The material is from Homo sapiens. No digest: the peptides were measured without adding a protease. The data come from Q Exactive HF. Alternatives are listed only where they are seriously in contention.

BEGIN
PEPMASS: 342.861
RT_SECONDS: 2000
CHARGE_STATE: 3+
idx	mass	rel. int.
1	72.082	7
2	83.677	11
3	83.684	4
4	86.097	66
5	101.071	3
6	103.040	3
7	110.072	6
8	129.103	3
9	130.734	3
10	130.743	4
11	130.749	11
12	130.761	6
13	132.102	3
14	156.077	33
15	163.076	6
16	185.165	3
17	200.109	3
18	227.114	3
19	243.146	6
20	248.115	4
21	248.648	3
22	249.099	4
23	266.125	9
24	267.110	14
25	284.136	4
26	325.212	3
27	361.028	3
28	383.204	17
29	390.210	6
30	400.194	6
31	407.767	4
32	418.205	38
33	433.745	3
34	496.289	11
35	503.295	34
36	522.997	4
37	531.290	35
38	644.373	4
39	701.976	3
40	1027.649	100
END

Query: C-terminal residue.
Histidine [H].

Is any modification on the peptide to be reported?
No modification to report.

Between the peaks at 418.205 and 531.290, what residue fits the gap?
The difference is 113.085, which corresponds to leucine or isoleucine (L/I), residue mass 113.084.

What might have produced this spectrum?
SRSSILVQH, very high

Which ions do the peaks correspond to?
156.077 y1
284.136 y2
383.204 y3
496.289 y4
248.648 y4++
418.205 b4
531.290 b5
644.373 b6
266.125 y2-H2O
267.110 y2-NH3
227.114 b2-NH3
400.194 b4-H2O
390.210 a4
503.295 a5
72.082 imm(V)
86.097 imm(L/I)
101.071 imm(Q)
110.072 imm(H)